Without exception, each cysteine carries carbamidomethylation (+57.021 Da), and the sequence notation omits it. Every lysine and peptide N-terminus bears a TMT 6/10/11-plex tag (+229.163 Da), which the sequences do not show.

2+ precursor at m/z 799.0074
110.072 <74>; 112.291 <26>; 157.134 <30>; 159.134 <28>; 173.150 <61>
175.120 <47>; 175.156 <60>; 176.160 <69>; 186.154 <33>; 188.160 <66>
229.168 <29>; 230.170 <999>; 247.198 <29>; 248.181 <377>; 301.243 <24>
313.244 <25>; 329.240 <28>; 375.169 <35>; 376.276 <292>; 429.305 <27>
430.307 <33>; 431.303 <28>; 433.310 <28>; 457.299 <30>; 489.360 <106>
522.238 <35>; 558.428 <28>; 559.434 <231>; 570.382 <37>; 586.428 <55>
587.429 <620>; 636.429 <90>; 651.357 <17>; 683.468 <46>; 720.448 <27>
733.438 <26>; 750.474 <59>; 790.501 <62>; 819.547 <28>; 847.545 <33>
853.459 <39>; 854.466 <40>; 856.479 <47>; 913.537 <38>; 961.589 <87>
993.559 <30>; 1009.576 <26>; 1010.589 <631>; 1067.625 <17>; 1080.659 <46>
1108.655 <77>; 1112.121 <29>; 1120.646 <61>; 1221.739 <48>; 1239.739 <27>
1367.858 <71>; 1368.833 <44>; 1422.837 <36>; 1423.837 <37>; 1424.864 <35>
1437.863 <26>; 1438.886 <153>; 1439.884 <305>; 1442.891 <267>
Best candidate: KPYNFLK - very strong, 99%
Monoisotopic mass: 1596.0008 Da; Error: -0.3 ppm; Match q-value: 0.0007; From protein: Complement component C8 alpha chain (C8A, P07357); Precursor neutral mass: 1596.000 Da; Residues whose order the peaks leave open: none
Assigned peaks:
110.072 <74> unknown; 112.291 <26> unknown; 157.134 <30> unknown; 159.134 <28> unknown; 173.150 <61> unknown
175.120 <47> unknown; 175.156 <60> unknown; 176.160 <69> unknown; 186.154 <33> unknown; 188.160 <66> unknown
229.168 <29> unknown; 230.170 <999> cleaved tag; 247.198 <29> unknown; 248.181 <377> unknown; 301.243 <24> unknown
313.244 <25> unknown; 329.240 <28> unknown; 375.169 <35> int PYN; 376.276 <292> y1; 429.305 <27> unknown
430.307 <33> unknown; 431.303 <28> unknown; 433.310 <28> unknown; 457.299 <30> unknown; 489.360 <106> y2
522.238 <35> int PYNF; 558.428 <28> unknown; 559.434 <231> a1; 570.382 <37> unknown; 586.428 <55> unknown
587.429 <620> b1; 636.429 <90> y3; 651.357 <17> unknown; 683.468 <46> unknown; 720.448 <27> unknown
733.438 <26> unknown; 750.474 <59> y4; 790.501 <62> precursor-17^2; 819.547 <28> a3; 847.545 <33> b3
853.459 <39> unknown; 854.466 <40> unknown; 856.479 <47> unknown; 913.537 <38> y5; 961.589 <87> b4
993.559 <30> y6-17; 1009.576 <26> unknown; 1010.589 <631> y6; 1067.625 <17> unknown; 1080.659 <46> a5
1108.655 <77> b5; 1112.121 <29> unknown; 1120.646 <61> unknown; 1221.739 <48> b6; 1239.739 <27> unknown
1367.858 <71> unknown; 1368.833 <44> unknown; 1422.837 <36> unknown; 1423.837 <37> unknown; 1424.864 <35> unknown
1437.863 <26> unknown; 1438.886 <153> unknown; 1439.884 <305> unknown; 1442.891 <267> unknown

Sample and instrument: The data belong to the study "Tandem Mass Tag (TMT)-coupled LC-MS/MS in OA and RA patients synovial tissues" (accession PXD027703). Organism of origin: Homo sapiens. Conditions of this sample: run type: fraction series; material: synovial tissue; mixed groups: rheumatoid arthritis pools and osteoarthritis pools; extract: high pH reversed-phase peptide fraction. Protein digestion was performed with trypsin. Setup: Q Exactive, HCD.